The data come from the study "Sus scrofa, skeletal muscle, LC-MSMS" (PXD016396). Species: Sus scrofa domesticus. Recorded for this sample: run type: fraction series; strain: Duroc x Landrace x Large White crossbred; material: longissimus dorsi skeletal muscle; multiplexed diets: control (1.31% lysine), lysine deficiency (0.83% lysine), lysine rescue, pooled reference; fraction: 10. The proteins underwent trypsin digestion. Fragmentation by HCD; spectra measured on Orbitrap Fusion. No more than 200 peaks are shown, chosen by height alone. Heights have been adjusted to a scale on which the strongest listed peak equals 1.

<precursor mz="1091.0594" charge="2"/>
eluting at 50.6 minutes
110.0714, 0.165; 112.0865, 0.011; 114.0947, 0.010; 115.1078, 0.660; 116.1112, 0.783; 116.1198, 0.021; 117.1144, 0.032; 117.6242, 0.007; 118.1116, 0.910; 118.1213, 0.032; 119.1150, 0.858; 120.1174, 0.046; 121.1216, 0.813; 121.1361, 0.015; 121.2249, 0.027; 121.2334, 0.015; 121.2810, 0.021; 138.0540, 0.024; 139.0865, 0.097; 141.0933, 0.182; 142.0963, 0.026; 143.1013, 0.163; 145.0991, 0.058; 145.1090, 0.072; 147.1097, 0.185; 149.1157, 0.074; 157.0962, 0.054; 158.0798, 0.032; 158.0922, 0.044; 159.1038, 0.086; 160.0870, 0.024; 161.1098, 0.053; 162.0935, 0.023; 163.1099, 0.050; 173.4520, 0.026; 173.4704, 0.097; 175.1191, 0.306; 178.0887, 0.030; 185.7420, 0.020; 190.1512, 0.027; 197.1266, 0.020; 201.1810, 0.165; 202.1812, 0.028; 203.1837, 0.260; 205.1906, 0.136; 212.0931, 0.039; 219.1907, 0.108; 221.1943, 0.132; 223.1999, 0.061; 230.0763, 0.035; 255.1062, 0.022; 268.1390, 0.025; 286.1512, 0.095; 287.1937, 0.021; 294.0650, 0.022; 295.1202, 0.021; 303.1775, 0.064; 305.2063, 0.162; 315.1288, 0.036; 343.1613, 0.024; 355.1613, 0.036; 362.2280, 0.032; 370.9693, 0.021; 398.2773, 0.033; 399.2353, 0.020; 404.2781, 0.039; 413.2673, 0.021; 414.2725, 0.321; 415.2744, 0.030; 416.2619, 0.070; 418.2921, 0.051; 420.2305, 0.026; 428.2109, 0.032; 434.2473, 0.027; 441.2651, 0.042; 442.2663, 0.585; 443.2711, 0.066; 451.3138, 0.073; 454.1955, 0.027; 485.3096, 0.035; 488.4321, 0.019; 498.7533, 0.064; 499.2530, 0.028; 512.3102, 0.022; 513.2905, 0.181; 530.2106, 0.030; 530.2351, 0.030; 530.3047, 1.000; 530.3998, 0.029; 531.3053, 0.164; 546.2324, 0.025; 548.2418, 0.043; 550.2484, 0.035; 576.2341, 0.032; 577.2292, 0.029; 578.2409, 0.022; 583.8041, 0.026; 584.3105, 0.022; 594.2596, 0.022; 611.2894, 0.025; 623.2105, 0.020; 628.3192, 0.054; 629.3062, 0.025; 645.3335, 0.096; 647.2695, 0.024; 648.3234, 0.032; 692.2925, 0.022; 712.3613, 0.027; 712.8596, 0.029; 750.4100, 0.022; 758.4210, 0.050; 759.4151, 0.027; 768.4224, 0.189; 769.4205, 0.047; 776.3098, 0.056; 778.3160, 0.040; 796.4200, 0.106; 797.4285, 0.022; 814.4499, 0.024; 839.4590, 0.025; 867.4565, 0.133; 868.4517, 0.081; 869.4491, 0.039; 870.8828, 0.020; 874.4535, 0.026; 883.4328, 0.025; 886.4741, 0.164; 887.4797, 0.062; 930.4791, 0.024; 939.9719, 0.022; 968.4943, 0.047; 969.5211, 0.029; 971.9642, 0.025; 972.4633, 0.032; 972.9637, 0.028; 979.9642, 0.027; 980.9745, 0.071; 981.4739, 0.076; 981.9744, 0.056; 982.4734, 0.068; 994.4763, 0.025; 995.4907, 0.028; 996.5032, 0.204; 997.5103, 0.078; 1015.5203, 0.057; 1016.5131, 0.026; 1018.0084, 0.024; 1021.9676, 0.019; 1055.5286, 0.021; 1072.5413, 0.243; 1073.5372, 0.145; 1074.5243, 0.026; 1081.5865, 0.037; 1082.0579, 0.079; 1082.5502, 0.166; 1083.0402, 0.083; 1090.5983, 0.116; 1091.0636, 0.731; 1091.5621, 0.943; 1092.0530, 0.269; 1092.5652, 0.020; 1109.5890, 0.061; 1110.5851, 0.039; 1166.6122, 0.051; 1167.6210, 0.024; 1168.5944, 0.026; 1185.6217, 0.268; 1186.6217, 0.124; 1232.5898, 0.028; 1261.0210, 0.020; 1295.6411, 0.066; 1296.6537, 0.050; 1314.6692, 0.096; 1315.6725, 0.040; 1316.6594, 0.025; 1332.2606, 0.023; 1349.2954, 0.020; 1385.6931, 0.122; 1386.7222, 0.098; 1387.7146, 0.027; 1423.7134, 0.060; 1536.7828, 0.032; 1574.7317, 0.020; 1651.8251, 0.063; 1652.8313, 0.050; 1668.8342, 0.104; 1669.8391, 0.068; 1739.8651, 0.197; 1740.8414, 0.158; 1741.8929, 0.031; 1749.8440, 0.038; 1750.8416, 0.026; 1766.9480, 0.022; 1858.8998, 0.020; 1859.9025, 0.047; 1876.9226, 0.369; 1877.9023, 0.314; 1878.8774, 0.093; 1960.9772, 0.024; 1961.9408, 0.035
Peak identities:
imm H	110.0714
imm R-NH3	112.0865
reporter ion	115.1078
reporter ion	116.1112
reporter ion	116.1198
reporter ion	117.1144
reporter ion	118.1116
reporter ion	118.1213
reporter ion	119.1150
reporter ion	120.1174
reporter ion	121.1216
y(1)-NH3	158.0922
y(1)	175.1191
int(DN)	230.0763
y(2)-NH3	286.1512
y(2)	303.1775
int(GEQ)	315.1288
int(IDN)	343.1613
int(AD[-18.0106]SV)	355.1613
y(3)-NH3	399.2353
a(1)	414.2725
a(1) isotope	415.2744
y(3)	416.2619
int(LGEQ)	428.2109
b(1)	442.2663
b(1) isotope	443.2711
a(2)	485.3096
y(4)	530.3047
y(4) isotope	531.3053
b(9)^2	583.8041
b(9)^2 isotope	584.3105
y(5)	645.3335
b(10)^2	648.3234
b(11)^2	712.3613
b(11)^2 isotope	712.8596
y(6)	758.4210
b(5)	796.4200
b(5) isotope	797.4285
b(6)	867.4565
b(14)^2	883.4328
y(7)	886.4741
y(7) isotope	887.4797
b(15)^2	939.9719
b(16)-NH3^2	995.4907
b(7)	996.5032
b(7) isotope	997.5103
y(8)	1015.5203
y(9)-NH3	1055.5286
y(9)	1072.5413
y(9) isotope	1073.5372
precursor-H2O^2	1082.0579
precursor-NH3^2	1082.5502
precursor^2	1091.0636
precursor^2 isotope	1091.5621
b(8)	1109.5890
b(8) isotope	1110.5851
b(9)	1166.6122
b(9) isotope	1167.6210
y(10)-NH3	1168.5944
y(10)	1185.6217
y(10) isotope	1186.6217
b(10)	1295.6411
b(10) isotope	1296.6537
y(11)	1314.6692
y(11) isotope	1315.6725
y(12)	1385.6931
b(11)	1423.7134
b(12)	1536.7828
b(13)	1651.8251
b(13) isotope	1652.8313
y(15)	1668.8342
y(15) isotope	1669.8391
y(16)	1739.8651
Match: [+304.2054]-HAD[-18.0106]SVAELGEQIDNLQR [65%] / [+304.2054]-HADS[-18.0106]VAELGEQIDNLQR [25%]
These differ only in where the modification sits.
Observed mass: 2180.104 Da